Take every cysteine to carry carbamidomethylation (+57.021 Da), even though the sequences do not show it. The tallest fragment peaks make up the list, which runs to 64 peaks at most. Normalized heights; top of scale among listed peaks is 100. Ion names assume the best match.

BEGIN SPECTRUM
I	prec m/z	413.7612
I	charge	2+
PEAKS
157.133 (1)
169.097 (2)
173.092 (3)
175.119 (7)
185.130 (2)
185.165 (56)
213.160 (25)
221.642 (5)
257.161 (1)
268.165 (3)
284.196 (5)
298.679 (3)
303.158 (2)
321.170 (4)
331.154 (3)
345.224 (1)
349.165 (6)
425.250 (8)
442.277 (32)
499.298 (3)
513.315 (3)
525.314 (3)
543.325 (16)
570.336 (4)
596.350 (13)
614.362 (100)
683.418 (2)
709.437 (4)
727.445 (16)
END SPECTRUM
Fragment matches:
* 175.119 = y1
* 345.224 = y3
* 442.277 = y4
* 221.642 = y4^2
* 543.325 = y5
* 614.362 = y6
* 727.445 = y7
* 213.160 = b2
* 284.196 = b3
* 257.161 = y2-NH3
* 425.250 = y4-NH3
* 525.314 = y5-H2O
* 596.350 = y6-H2O
* 298.679 = y6-H2O^2
* 709.437 = y7-H2O
* 185.165 = a2
* 157.133 = LA-CO internal
* 169.097 = PA internal
* 173.092 = AT internal
* 185.130 = LA internal
* 268.165 = PAV internal
Proposed peptide: VLATPAVR (very high, 99%)
Formula: C37H67N11O10 | Mass error: +0.7 ppm | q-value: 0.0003 | Protein's organism: Caenorhabditis elegans | Order not fixed by the main ion series: A6-V7

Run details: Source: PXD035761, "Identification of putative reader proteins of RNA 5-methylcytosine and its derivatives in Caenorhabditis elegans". The analysed material came from Caenorhabditis elegans. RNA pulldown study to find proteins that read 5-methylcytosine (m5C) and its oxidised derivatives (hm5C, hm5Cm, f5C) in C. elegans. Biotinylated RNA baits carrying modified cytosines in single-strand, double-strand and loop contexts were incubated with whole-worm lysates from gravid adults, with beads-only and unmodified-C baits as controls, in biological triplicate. Conditions of this sample: material: whole worm lysate, RNA bait pulldown; time: gravid adult; medium: NGM plates with E. coli HB101. The protease here was trypsin. The peptides were measured on Q Exactive. Fragment peaks have been charge-reduced to 1+ wherever their charge could be determined.